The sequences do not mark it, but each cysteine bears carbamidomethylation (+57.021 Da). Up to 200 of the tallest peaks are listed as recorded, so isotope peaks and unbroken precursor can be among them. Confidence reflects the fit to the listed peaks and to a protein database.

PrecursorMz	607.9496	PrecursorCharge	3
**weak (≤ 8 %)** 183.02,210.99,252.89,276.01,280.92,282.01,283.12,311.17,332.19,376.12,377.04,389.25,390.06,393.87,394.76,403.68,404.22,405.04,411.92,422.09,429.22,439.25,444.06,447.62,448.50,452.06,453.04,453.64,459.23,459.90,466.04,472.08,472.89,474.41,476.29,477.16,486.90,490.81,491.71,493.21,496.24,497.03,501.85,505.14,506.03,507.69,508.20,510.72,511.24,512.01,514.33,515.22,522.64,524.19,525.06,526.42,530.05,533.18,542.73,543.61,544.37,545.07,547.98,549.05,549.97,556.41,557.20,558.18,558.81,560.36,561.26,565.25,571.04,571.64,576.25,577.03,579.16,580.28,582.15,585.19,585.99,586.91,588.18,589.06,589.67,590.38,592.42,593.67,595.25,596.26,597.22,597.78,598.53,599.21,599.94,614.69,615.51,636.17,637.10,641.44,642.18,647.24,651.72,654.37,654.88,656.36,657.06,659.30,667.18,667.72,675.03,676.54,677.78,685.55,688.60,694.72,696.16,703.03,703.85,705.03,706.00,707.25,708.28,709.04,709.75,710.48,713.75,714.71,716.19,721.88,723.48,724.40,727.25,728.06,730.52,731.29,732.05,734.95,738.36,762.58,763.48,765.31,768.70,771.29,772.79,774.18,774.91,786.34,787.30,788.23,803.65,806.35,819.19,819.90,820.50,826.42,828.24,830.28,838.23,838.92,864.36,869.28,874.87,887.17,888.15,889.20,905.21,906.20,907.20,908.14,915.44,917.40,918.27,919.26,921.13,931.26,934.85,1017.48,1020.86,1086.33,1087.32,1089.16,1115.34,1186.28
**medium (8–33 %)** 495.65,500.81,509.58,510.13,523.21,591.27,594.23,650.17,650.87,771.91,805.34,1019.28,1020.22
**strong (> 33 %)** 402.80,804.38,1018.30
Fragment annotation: 650.17 is y6, 804.38 is y8, 402.80 is y8++, 656.36 is b7, 1018.30 is b10, 509.58 is b10++, 558.18 is b11++, 500.81 is b10-H2O++, 771.91 is b16-H2O++, 805.34 is y8 13C
Proposed sequence: AEEPAASFSQPGSMGLDK
Estimated confidence: 0.90
PTMs: none
Chemical formula: C77H120N20O29S
Theoretical neutral mass: 1820.8251 Da
Precursor mass error: +1.0 ppm
From protein: Multiple coagulation factor deficiency protein 2 (MCFD2, Q8NI22)
Protein positions: 26-43
Observed mass: 1820.827 Da
Order not fixed by the main ion series: A1-S7, F8-Q10, S13-K18

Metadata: The sample derives from Homo sapiens. Sample details: material: blood serum; extract: polymeric IgA1 fraction. For digestion, trypsin was used. Data acquired on LTQ Orbitrap Velos. Fragment masses are of low resolution, good to about 0.5 m/z.